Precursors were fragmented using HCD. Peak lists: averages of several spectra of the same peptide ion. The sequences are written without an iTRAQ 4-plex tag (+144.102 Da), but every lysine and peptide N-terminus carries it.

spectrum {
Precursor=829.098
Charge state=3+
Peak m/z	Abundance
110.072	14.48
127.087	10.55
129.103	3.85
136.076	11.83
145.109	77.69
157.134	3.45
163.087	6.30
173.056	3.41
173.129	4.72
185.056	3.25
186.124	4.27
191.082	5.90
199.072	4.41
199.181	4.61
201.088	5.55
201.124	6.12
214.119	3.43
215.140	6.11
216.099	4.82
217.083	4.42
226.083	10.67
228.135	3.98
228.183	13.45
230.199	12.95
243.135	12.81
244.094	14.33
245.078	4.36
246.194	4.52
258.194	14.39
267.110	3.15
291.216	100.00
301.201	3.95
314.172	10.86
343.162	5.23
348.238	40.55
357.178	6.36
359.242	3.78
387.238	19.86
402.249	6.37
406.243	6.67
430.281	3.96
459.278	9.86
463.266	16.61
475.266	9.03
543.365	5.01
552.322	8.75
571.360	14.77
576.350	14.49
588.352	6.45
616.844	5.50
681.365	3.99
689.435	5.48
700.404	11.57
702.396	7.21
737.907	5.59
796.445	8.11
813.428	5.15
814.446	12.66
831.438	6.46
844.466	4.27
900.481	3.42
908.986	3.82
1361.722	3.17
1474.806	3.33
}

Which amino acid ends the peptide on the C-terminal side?
Lysine, symbol K.

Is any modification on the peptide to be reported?
Yes, phosphorylation on S15.

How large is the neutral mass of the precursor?
Using (m/z − 1.00728) × 3, the mass is 2484.272 Da.

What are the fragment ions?
291.216: y1, 406.243: y2, 258.194: b1, 387.238: b2, 571.360: b4, 700.404: b5, 814.446: b6, 900.481: b13^2, 475.266: y3-H3PO4, 588.352: y4-H3PO4, 702.396: y5-H3PO4, 831.438: y6-H3PO4, 552.322: y7-H3PO4^2, 616.844: y8-H3PO4^2, 1361.722: y9-H3PO4, 681.365: y9-H3PO4^2, 1474.806: y10-H3PO4, 737.907: y10-H3PO4^2, 844.466: y12-H3PO4^2, 908.986: y13-H3PO4^2, 230.199: a1, 359.242: a2, 430.281: a3, 543.365: a4, 796.445: p-H3PO4^3, 186.124: NV-CO internal, 201.088: EA internal, 214.119: NV internal, 215.140: IE-CO internal, 216.099: EN-CO internal, 226.083: EN-H2O internal, 228.135: NL internal, 243.135: IE internal, 244.094: EN internal, 314.172: EAI internal, 343.162: ENV internal, 357.178: IEN internal, 402.249: EK internal, 145.109: cleaved tag

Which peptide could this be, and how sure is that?
IEAIENVLEEKENLS(ph)DK (99%)

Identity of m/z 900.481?
m/z 900.481 is due to b13^2, that is, the first 13 residues (IEAIENVLEEKEN), charge 2+.

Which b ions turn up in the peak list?
b1, b2, b4, b5, b6 and b13.

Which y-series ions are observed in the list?
y1 and y2.